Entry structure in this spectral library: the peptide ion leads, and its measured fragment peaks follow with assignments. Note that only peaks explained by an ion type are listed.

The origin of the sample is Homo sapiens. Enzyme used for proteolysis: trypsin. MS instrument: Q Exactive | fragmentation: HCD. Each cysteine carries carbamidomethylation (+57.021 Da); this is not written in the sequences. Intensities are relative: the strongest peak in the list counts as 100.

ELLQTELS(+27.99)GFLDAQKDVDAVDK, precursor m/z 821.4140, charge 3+
[
101.071 14 <Q immonium>
102.055 15 <a1>
120.081 14 <F immonium>
129.102 23 <y1-H2O>
130.086 17 <y1-NH3>
147.112 36 <y1>
215.139 100 <a2>
225.123 25 <b2-H2O>
230.113 10 <QT internal>
231.097 16 <TE internal>
242.149 37 <LQ internal>
243.134 87 <b2>
262.139 49 <y2>
338.207 20 <b3-H2O>
356.217 11 <b3>
361.208 15 <y3>
432.244 35 <y4>
547.270 14 <y5>
646.340 15 <y6>
658.836 10 <y12^2>
760.879 17 <y14^2>
761.370 27 <y7>
809.388 20 <y15-H2O^2>
818.394 31 <y15^2>
866.423 95 <y16-NH3^2>
874.936 40 <y16^2>
889.460 23 <y8>
939.458 26 <y17^2>
989.981 67 <y18^2>
1045.004 12 <y19-H2O^2>
1045.499 37 <y19-NH3^2>
1088.555 28 <y10>
1110.554 12 <y20^2>
1203.583 37 <y11>
1316.667 23 <y12>
]
Match confidence: 90%